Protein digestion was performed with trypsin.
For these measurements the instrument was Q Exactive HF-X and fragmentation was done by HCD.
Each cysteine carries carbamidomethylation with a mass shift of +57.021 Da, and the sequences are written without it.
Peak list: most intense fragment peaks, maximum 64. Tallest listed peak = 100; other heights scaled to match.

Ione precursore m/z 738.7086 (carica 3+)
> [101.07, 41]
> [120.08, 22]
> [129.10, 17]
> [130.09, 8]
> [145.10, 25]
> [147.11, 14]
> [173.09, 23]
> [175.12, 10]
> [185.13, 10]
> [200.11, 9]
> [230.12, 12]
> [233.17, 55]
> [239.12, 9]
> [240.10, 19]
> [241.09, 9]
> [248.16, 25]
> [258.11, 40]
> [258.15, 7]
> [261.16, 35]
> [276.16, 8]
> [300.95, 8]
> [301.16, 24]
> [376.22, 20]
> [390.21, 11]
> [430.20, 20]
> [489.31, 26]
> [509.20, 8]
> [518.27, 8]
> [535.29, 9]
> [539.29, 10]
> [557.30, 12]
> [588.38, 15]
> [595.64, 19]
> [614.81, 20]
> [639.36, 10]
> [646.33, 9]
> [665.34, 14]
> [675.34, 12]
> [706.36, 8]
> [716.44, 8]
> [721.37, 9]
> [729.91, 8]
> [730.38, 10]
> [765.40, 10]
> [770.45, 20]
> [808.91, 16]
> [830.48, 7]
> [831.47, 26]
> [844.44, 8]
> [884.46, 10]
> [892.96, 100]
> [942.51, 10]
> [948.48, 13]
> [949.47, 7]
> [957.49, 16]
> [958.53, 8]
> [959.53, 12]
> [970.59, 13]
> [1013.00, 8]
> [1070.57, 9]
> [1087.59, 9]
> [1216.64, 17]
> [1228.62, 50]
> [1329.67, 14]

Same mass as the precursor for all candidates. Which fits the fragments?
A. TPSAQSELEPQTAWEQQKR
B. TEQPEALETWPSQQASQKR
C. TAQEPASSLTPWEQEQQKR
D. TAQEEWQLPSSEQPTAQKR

Choose C, TAQEPASSLTPWEQEQQKR.

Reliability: 99%
Assigned peaks: 101.07 imm. Q; 145.10 a2+; 173.09 b2+; 175.12 y1+; 301.16 b3+; 430.20 b4+; 557.30 internal-PASSLT; 614.81 y9++; 665.34 y10++; 765.40 y12++; 808.91 y13++; 844.44 y14++; 884.46 y15-NH3++; 892.96 y15++; 948.48 y16-H2O++; 957.49 y16++; 1013.00 y17-NH3++; 1228.62 y9+; 1329.67 y10+
Another precursor seems to contribute: FLEQQNQVLQTK, 2+, precursor 738.41. Ions: 147.11 y1+; 248.16 y2+; 261.16 b2+; 376.22 y3+; 390.21 b3+; 489.31 y4+; 518.27 b4+; 588.38 y5+; 646.33 b5+; 716.44 y6+; 830.48 y7+